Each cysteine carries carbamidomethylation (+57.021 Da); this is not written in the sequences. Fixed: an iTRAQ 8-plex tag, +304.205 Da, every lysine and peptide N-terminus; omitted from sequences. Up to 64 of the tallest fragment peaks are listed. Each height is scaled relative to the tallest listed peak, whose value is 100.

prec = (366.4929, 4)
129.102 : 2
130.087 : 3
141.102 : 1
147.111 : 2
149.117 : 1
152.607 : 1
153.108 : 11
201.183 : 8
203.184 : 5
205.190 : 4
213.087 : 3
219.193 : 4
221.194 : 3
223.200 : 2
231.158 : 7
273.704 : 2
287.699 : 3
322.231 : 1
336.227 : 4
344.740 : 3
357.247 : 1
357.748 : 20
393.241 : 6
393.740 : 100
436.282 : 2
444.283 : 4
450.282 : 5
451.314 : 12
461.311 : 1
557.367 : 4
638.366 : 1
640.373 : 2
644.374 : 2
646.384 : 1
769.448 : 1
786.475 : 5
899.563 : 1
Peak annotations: 451.314 is y1 +K, 461.311 is b1 +R, 231.158 is b1++, 287.699 is b2++ +L, 336.227 is b3++ +P, 786.475 is b4 +D, 393.740 is b4++, 899.563 is b5 +L, 450.282 is b5++, 436.282 is y5-H2O++, 557.367 is b2-NH3, 769.448 is b4-NH3, 213.087 is internal PD
What it could be: {"RLPDLIK": "very high, 99%"}
Modifications: only the fixed ones
Elemental formula: C53[13C]14H119N17[15N]2O16
Explained intensity: 63%
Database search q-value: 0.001
Neutral mass: 1461.942 Da
Order not shown by the fragments: none

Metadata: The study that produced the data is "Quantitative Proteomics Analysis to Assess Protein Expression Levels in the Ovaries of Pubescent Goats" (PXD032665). The biological material was derived from Capra hircus. Enzyme: trypsin. The instrument used was Q Exactive HF.